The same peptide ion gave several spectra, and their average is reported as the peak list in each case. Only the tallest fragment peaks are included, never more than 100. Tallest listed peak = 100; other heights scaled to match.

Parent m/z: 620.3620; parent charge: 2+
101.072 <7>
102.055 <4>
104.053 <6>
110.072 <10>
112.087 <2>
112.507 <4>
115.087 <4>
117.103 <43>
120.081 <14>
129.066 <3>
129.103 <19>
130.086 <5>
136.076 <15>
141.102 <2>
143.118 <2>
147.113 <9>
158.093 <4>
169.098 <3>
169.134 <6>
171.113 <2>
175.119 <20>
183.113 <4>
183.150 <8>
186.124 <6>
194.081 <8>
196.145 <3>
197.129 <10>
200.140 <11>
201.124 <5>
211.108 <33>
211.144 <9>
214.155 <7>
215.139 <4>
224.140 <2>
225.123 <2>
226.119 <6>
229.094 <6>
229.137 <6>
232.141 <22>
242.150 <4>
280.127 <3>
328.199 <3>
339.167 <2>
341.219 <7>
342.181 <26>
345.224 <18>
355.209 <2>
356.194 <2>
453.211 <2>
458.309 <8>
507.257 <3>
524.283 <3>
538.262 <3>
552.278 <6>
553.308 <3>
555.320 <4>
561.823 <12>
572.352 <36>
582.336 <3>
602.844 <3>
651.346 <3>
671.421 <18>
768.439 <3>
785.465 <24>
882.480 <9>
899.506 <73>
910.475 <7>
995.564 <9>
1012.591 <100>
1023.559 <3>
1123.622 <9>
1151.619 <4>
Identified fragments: {"y(1)+ +R": 175.119, "y(2)+ +G": 232.141, "y(3)+ +L": 345.224, "y(4)+ +I": 458.309, "y(5)+ +N": 572.352, "y(6)+ +V": 671.421, "y(7)+ +N": 785.465, "y(8)+ +N": 899.506, "y(9)+ +I": 1012.591, "b(3)+ +VQI": 341.219, "y(1)-NH3+": 158.093, "y(3)-NH3+": 328.199, "y(5)-NH3+": 555.320, "y(7)-NH3+": 768.439, "y(8)-NH3+": 882.480, "y(9)-NH3+": 995.564, "y(10)-NH3+": 1123.622, "b(2)-NH3+": 211.108, "b(5)-NH3+": 552.278, "b(6)-NH3+": 651.346, "a(2)+": 200.140, "int. LG-CO": 143.118, "int. LG": 171.113, "int. QI-CO": 214.155, "int. NN": 229.094, "int. QI": 242.150, "int. INN": 342.181, "int. QIN": 356.194, "imm(Q)": 101.072, "imm(R-NH3)": 112.087}
ID: VQINNVNILGR (confident)
From protein: Putative acyl-CoA thioester hydrolase YbhC (ybhC, P46130)
Position in protein: 240-250
Taxon: Escherichia coli
Stretches of unproven order: V1-Q2

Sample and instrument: Organism: Escherichia coli. Method used for fragmentation: HCD.